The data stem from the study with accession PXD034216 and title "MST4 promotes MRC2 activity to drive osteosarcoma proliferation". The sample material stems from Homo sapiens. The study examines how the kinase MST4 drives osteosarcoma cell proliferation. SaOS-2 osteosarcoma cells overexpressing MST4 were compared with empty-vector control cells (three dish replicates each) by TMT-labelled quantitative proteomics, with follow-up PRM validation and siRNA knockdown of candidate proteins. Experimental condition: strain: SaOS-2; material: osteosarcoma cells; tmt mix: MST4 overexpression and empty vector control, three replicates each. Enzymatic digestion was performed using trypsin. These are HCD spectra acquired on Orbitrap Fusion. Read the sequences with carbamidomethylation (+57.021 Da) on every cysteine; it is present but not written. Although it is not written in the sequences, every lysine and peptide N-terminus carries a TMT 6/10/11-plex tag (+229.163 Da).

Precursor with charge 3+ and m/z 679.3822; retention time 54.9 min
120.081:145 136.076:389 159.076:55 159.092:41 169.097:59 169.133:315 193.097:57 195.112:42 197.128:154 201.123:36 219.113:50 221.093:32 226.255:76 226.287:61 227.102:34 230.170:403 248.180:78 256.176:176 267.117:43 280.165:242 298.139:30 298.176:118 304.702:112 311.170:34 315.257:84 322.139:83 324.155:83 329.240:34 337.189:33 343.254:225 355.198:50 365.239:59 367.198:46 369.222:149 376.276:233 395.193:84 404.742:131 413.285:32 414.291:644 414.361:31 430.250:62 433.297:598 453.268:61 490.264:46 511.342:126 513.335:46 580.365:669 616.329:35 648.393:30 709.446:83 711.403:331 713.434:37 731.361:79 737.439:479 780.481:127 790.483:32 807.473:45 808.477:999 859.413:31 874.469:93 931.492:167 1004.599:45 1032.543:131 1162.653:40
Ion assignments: y1 +K = 376.276, y2 +G = 433.297, y3 +F = 580.365, y4 +M = 711.403, y5 +Y = 874.469, y6 +G = 931.492, y7 +T = 1032.543, b1 +I = 343.254, b2 +A = 414.291, b3 +P = 511.342, b5 +PE = 737.439, b6 +A = 808.477, b8 +PV = 1004.599, a1 = 315.257, a5 = 709.446, a6 = 780.481, int(TG) = 159.076, int(AP) = 169.097, int(PV-CO) = 169.133, int(GY-CO) = 193.097, int(PP) = 195.112, int(PV) = 197.128, int(VT) = 201.123, int(GY) = 221.093, int(PE) = 227.102, int(PVT-H2O) = 280.165, int(PEA) = 298.139, int(PVT) = 298.176, int(TGY) = 322.139, int(PPE) = 324.155, int(PVTG) = 355.198, int(APPE) = 395.193, immonium F = 120.081, immonium Y = 136.076, intact tag = 230.170
Suggested sequence: IAPPEAPVTGYMFGK
Conf.: 99%
Elemental formula: C90[13C]8H152N18[15N]2O24S; Theoretical neutral mass: 2035.1218 Da; Intensity explained: 81%; Bonds covered: 12 of 14; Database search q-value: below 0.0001; Protein: Poly [ADP-ribose] polymerase 1 (PARP1, P09874); Location: 879-893; Organism: Homo sapiens; Order not fixed by the main ion series: P4-E5, P7-V8